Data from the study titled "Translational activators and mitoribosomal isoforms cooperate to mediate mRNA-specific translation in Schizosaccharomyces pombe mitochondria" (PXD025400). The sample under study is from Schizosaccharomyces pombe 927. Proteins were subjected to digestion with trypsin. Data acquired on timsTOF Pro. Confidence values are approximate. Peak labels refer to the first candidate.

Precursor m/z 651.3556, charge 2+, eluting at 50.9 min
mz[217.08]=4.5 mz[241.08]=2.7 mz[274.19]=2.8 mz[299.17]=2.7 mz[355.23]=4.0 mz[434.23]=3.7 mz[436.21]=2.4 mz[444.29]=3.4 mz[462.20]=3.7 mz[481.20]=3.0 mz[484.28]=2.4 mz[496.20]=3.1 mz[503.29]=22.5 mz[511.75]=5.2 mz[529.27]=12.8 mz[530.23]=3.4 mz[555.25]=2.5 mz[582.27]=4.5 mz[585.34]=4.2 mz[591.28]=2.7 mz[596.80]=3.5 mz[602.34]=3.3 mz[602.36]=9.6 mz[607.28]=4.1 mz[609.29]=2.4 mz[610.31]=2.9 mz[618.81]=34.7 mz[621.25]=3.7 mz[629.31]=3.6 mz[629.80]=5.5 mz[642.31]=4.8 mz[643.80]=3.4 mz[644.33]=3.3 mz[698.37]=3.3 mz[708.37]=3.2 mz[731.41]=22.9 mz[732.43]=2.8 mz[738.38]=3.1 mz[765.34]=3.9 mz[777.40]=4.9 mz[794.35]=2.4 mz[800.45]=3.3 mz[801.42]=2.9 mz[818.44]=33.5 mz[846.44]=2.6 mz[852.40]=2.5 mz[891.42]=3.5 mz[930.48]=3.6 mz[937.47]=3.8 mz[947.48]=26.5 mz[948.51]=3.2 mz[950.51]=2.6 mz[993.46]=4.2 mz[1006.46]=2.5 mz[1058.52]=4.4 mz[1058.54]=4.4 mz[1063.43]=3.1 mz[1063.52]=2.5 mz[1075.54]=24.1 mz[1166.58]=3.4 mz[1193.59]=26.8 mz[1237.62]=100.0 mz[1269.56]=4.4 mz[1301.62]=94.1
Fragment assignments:
ion	m/z
y4	503.29
y5 +V	602.36
y6 +E	731.41
y7 +S	818.44
y8 +E	947.48
y9 +Q	1075.54
b3 +LLQ	355.23
b4 +E	484.28
y5-NH3	585.34
y7-NH3	801.42
y9-H2O²⁺	529.27
Best match: LLQESEVTVQR, 99%
PTMs: none; Precursor mass error: -1.6 ppm; Intensity explained: 28%; Bonds covered: 6 of 10; From protein: Vacuolar protein sorting-associated protein 1 (vps1, Q9URZ5); Precursor neutral mass: 1300.697 Da; Residues whose order the peaks leave open: T8-R11